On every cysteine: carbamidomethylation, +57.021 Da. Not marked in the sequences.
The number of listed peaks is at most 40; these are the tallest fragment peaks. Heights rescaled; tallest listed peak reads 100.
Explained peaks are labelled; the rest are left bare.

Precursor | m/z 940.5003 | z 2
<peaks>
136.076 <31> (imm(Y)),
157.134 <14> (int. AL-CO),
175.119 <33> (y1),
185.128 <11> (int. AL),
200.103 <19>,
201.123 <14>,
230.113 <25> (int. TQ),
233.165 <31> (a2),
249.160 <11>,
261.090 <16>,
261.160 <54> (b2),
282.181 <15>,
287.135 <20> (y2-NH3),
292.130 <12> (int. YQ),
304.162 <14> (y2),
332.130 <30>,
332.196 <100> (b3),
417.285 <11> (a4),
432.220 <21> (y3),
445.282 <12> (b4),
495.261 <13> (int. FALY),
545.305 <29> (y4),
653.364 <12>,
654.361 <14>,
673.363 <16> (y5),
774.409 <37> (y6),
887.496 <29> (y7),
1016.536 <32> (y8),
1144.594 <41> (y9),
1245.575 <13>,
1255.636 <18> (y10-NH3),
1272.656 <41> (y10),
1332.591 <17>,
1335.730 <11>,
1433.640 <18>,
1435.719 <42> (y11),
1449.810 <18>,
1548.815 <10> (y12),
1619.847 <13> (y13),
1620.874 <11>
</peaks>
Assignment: IFALYQQELTQLQER
Confidence in the match: 0.99
Monoisotopic mass: 1878.9840 Da
Matched intensity: 77%
Cleavages seen: 13 of 14
Order not shown by the fragments: I1-F2

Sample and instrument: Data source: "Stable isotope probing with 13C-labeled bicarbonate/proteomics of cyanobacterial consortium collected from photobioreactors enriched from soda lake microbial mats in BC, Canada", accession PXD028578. Protease: trypsin. Precursors were fragmented using HCD; instrument: Q Exactive.